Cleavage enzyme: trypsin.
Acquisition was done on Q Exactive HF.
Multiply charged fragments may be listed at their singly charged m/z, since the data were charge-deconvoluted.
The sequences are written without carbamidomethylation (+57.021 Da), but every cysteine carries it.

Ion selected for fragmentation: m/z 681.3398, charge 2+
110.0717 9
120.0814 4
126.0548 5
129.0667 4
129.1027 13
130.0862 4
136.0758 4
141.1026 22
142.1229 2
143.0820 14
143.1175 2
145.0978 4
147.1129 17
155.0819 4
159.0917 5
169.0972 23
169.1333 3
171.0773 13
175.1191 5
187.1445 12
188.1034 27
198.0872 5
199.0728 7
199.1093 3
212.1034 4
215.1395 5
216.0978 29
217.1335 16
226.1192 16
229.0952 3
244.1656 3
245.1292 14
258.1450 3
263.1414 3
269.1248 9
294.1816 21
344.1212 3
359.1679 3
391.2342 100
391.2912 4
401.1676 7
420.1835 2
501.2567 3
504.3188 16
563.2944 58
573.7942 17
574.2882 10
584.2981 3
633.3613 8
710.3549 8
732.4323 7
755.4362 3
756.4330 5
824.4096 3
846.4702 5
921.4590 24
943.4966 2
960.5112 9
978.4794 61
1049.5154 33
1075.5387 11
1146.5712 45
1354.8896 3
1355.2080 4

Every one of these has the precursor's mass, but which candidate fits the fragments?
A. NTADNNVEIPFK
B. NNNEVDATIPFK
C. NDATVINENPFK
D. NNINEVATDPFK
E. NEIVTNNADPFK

A.

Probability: 99%
Annotation: y1 +K (147.1129), y2 +F (294.1816), y3 +P (391.2342), y4 +I (504.3188), y5 +E (633.3613), y6 +V (732.4323), y7 +N (846.4702), y8 +N (960.5112), y9 +D (1075.5387), y10 +A (1146.5712), y10 2+ (573.7942), b2 +NT (216.0978), y1-H2O (129.1027), y1-NH3 (130.0862), y8-NH3 (943.4966), b2-H2O (198.0872), b2-NH3 (199.0728), b3-H2O (269.1248), a2 (188.1034), int. PF-CO (217.1335), int. NN (229.0952), int. PF (245.1292), int. DNN (344.1212), imm F (120.0814)